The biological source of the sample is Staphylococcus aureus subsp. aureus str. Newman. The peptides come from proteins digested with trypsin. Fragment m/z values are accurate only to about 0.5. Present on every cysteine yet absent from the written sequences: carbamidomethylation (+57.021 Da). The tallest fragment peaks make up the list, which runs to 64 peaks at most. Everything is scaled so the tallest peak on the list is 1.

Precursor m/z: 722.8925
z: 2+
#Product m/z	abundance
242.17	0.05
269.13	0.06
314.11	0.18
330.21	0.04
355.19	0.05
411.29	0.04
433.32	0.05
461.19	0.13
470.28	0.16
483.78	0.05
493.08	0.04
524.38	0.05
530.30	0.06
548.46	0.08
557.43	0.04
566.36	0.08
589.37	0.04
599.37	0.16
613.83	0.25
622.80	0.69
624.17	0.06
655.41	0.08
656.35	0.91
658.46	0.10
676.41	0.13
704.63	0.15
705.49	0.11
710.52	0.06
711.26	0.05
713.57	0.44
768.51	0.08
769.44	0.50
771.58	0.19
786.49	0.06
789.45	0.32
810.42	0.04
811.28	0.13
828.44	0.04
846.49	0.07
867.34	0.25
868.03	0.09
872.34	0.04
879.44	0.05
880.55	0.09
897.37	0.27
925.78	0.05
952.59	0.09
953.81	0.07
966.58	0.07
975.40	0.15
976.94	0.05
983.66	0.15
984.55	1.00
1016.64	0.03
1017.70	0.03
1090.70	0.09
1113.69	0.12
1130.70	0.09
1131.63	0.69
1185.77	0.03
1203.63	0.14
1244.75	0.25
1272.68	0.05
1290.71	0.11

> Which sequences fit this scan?
SLLFSQLGEDLSK(+8)
Confidence: very high
Could also be: none found

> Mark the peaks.
242.17 (y2), 355.19 (y3), 470.28 (y4), 599.37 (y5), 656.35 (y6), 769.44 (y7), 897.37 (y8), 984.55 (y9), 1131.63 (y10), 566.36 (y10++), 1244.75 (y11), 622.80 (y11++), 314.11 (b3), 461.19 (b4), 548.46 (b5), 676.41 (b6), 789.45 (b7), 846.49 (b8), 975.40 (b9), 1090.70 (b10), 1203.63 (b11), 1290.71 (b12), 879.44 (y8-H2O), 880.55 (y8-NH3), 966.58 (y9-H2O), 483.78 (y9-H2O++), 613.83 (y11-H2O++), 530.30 (b5-H2O), 658.46 (b6-H2O), 828.44 (b8-H2O), 1185.77 (b11-H2O), 1272.68 (b12-H2O), 433.32 (a4), 713.57 (parent-H2O++)

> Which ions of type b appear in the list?
b3, b4, b5, b6, b7, b8, b9, b10, b11 and b12.

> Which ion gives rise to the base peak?
m/z 984.55: y9, the last 9 residues (SQLGEDLSK), charge 1+.